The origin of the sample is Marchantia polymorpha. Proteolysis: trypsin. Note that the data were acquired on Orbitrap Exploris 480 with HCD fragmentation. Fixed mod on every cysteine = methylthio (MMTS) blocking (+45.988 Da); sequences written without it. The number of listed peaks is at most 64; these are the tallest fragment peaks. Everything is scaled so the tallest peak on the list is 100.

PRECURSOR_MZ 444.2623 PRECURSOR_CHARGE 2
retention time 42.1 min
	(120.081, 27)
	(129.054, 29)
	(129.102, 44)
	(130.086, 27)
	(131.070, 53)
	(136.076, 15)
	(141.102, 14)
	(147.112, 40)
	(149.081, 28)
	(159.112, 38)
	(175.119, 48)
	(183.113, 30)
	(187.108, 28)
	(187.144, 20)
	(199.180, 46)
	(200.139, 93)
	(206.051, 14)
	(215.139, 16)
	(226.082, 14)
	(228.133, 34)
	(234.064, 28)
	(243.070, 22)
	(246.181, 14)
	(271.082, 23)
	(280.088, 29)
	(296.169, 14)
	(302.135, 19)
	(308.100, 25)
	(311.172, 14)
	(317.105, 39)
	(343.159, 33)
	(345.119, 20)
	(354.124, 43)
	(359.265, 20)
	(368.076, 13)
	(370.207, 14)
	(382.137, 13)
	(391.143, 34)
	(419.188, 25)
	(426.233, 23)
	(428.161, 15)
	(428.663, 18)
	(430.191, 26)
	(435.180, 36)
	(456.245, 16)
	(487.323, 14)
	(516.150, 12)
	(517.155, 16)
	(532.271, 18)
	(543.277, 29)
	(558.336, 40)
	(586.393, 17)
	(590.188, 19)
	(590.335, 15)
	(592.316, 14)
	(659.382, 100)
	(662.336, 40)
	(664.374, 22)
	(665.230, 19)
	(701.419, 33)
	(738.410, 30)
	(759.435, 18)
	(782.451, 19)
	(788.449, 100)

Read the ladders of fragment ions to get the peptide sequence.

Converting the precursor at m/z 444.2623 (2+) to neutral mass gives 886.510 Da.

Starting from water plus a proton (19.018), the y series reads from the C-terminus:
y1 147.112: +128.094 = K
y2 246.181: +99.069 = V
y3 359.265: +113.084 = L/I
y4 487.323: +128.058 = Q
y5 586.393: +99.070 = V
y6 701.419: +115.026 = D
y7 788.449: +87.030 = S
The whole peptide (MH+) lies 99.07 above the last y ion, matching V

Reading the b ions from the N-terminus, with a proton (1.007) as the start:
b2 187.108: +186.101 = possibly S + V
b3 302.135: +115.027 = D

Sequence matched: VSDVQLVK (theoretical mass 886.512 Da). Telling L from I takes more than these masses.

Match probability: 0.99
Labelled peaks:
- y1-H2O+, 129.102
- y1-NH3+, 130.086
- y1+, 147.112
- a2+, 159.112
- b2+, 187.108
- y2+, 246.181
- b3+, 302.135
- y3+, 359.265
- y4+, 487.323
- y5+, 586.393
- y6+, 701.419
- y7+, 788.449